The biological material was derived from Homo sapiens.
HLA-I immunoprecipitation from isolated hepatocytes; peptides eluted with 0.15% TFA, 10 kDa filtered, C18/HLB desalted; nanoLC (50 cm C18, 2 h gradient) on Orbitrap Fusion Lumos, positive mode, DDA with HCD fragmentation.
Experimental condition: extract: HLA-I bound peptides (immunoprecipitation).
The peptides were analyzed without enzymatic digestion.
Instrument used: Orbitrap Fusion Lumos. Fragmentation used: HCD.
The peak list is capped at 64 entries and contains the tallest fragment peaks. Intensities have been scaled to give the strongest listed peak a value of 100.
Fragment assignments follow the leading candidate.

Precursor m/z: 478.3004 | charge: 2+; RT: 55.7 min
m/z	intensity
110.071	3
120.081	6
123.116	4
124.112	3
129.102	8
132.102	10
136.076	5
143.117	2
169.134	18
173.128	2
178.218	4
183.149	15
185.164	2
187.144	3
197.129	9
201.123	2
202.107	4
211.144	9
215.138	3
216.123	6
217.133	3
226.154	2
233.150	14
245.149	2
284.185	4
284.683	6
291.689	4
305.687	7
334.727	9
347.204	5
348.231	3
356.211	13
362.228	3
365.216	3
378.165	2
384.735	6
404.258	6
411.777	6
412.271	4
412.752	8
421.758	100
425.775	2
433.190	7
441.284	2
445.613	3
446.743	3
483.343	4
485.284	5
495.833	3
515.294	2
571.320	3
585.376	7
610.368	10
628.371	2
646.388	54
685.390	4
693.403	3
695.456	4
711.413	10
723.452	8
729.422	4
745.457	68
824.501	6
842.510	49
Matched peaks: 132.102 (y1) | 233.150 (y2) | 646.388 (y6) | 745.457 (y7) | 842.510 (y8) | 421.758 (y8^2) | 211.144 (b2) | 723.452 (b7) | 362.228 (b7^2) | 824.501 (b8) | 412.752 (b8^2) | 215.138 (y2-H2O) | 183.149 (a2) | 695.456 (a7) | 169.134 (int PV-CO) | 173.128 (int TV-CO) | 197.129 (int PV) | 201.123 (int TV) | 610.368 (int PVGRTV)
Ranking:
#1 LPVGRTVTI	high
PTMs: none
Chemical formula: C43H78N12O12
Precursor error: +0.0 ppm
Intensity explained: 66%
Protein match: Patatin-like phospholipase domain-containing protein 4 (PNPLA4, P41247)
Taxon: Homo sapiens
Order not shown by the fragments: G4-V7